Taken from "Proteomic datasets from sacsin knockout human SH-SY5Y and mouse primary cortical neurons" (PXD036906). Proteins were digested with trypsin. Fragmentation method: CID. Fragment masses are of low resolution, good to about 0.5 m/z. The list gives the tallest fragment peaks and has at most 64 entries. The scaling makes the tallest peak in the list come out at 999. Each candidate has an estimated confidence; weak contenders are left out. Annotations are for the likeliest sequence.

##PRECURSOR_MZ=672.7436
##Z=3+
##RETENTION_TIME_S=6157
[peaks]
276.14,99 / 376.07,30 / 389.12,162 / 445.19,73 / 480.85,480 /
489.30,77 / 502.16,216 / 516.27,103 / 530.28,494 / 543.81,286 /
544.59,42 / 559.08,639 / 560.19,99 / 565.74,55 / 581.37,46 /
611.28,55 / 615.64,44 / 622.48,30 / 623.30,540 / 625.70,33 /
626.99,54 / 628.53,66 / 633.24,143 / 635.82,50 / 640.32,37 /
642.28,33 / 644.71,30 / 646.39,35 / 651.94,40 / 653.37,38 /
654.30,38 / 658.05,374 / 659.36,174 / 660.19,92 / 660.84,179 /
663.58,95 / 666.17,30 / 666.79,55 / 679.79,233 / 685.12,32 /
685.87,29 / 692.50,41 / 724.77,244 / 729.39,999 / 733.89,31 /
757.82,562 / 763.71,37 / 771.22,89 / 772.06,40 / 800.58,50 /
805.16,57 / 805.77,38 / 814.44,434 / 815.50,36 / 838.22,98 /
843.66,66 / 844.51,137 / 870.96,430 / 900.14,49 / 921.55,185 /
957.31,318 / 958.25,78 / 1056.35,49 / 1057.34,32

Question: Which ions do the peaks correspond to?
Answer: 729.39: b(12)++, 559.08: y(5)+, 757.82: b(13)++, 623.30: b(10)++, 530.28: b(8)++, 480.85: b(7)++, 814.44: b(14)++, 870.96: b(15)++, 658.05: y(6)+, 957.31: y(9)+, 679.79: b(11)++, 502.16: y(4)+, 921.55: b(16)++, 389.12: y(3)+, 560.19: y(5)+ iso1, 276.14: y(2)+, 771.22: y(7)+, 958.25: y(9)+ iso1, 1056.35: y(10)+, 772.06: y(7)+ iso1, 640.32: y(6)-H2O+, 1057.34: y(10)+ iso1

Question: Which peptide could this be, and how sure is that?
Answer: [TMT6plex]-HLPVVNAVGEIVGIITR
Probability correct: 99%

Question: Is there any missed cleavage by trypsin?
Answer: The peptide contains none.

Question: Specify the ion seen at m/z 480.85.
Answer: The peak at m/z 480.85 is assigned to b(7)++, which represents the first 7 residues (HLPVVNA), charge 2+.

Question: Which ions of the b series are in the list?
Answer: b7, b8, b10, b11, b12, b13, b14, b15 and b16.

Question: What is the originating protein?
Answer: H(+)/Cl(-) exchange transporter 6 (Clcn6, O35454), residues 835 to 851 (other genes whose proteins hold it: 1).